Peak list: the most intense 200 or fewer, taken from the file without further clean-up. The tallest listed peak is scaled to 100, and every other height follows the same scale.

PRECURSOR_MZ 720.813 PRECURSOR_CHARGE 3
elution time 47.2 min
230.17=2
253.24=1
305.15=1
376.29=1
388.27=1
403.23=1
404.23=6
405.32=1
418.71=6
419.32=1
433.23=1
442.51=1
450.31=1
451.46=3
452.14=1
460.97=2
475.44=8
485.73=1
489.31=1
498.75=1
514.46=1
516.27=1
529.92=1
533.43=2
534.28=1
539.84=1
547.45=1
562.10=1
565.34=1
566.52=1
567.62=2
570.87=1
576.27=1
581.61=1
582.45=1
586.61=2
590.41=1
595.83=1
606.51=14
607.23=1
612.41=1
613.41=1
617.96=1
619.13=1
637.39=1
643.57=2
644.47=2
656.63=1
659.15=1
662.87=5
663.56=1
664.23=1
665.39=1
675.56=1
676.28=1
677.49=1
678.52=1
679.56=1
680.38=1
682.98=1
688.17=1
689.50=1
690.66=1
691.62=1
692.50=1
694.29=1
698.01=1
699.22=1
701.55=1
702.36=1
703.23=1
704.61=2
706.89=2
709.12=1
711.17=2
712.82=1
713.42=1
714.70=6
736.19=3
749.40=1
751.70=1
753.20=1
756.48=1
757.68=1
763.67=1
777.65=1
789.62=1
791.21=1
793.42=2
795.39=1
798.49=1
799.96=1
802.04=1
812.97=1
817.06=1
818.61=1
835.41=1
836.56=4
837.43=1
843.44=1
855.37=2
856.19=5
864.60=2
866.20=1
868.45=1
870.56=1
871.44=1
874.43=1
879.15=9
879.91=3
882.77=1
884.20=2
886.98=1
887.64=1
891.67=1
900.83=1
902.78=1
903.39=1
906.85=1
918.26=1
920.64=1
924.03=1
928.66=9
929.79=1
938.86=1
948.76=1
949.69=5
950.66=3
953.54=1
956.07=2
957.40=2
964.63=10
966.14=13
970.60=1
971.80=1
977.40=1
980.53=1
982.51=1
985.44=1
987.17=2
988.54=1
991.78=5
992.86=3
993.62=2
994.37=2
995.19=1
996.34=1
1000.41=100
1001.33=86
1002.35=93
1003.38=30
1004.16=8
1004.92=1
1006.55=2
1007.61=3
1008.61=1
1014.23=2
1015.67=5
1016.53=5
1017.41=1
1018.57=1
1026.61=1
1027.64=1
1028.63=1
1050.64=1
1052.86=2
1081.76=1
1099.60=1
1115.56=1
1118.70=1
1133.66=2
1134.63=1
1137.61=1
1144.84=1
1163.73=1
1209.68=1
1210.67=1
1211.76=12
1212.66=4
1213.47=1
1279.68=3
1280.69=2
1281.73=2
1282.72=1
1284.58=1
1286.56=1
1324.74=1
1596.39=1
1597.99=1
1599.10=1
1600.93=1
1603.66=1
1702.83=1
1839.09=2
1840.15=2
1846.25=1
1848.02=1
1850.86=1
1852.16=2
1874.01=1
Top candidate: (tmtpro)-VK(tmtpro)LPSGSK(tmtpro)K(tmtpro), probable, 90%
PTMs: a TMTpro tag on the N-terminus, a TMTpro tag on K2, a TMTpro tag on K8 and a TMTpro tag on K9; Theoretical neutral mass: 2159.4148 Da; Intensity explained: 13%; Cleavages seen: 5 of 8; Order not shown by the fragments: P4-S5, G6-K8
Fragment assignments: y_1 = 451.46, y_6 = 1211.76, y_6++ = 606.51, y_7++ = 662.87, y_8++ = 879.15, b_1 = 404.23, b_2 = 836.56, b_2++ = 418.71, b_3 = 949.69, b_3++ = 475.44, b_5 = 1133.66, b_1 isotope = 405.32, b_2 isotope = 837.43, b_3 isotope = 950.66, b_5 isotope = 1134.63, y_6 isotope = 1212.66

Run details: Organism: Homo sapiens. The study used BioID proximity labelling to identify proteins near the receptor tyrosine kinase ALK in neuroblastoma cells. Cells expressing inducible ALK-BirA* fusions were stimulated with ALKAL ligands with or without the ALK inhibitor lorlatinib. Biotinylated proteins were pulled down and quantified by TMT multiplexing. The sample: strain: neuroblastoma cell line expressing inducible ALK-BirA*; material: cells; extract: streptavidin pull-down of biotinylated proteins. The proteins underwent trypsin digestion. Acquisition details: instrument Orbitrap Fusion Lumos, fragmentation CID. Fragment masses are of low resolution, good to about 0.5 m/z.